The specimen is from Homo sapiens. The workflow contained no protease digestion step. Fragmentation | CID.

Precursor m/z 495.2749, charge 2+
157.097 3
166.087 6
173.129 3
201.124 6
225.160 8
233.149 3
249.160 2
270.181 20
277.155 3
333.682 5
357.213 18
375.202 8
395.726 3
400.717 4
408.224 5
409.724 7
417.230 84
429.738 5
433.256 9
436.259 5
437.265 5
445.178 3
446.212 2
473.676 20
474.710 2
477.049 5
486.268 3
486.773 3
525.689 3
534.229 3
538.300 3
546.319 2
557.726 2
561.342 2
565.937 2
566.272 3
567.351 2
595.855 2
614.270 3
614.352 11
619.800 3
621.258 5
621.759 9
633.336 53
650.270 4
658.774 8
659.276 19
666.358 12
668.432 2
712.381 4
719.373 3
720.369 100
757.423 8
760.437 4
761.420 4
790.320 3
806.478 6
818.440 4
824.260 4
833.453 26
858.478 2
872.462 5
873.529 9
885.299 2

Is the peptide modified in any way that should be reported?
Modifications to report: none.

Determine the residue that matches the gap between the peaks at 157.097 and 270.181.
The distance between the peaks is 113.084, which fits the residue mass of leucine or isoleucine (L/I), 113.084.

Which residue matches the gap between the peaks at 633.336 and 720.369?
Observed difference: 87.033. Matching residue: serine (S). Residue mass: 87.032.

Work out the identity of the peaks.
633.336  y5+
720.369  y6+ +S
833.453  y7+ +I
417.230  y7++
157.097  b2+ +GV
270.181  b3+ +I
357.213  b4+ +S
872.462  b8+
408.224  y7-H2O++
436.259  b5-H2O+
486.268  precursor-H2O++
173.129  int IS-CO
201.124  int IS
486.773  precursor-H2O++ isotope

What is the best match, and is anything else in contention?
GVISPRFDV, 99%